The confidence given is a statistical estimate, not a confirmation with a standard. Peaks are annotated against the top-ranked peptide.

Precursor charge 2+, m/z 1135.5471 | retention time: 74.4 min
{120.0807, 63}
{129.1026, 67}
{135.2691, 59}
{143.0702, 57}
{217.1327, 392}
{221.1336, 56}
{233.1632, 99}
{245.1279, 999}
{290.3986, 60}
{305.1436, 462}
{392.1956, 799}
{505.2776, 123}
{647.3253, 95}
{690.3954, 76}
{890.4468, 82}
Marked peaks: 647.33 y5; 245.13 b2; 392.20 b3; 505.28 b4; 129.10 y1-H2O; 217.13 a2; 120.08 imm(F)
Suggested sequence: (+26)-AFFIIDQDNSGFIEEEELK - uncertain

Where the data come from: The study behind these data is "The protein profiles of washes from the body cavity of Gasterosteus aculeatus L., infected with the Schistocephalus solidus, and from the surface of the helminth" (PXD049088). Organisms in this study: Gasterosteus aculeatus and Schistocephalus solidus. Conditions of this sample: setting: wild-caught, freshwater lake. Digestion: trypsin. Data were collected on Q Exactive HF-X.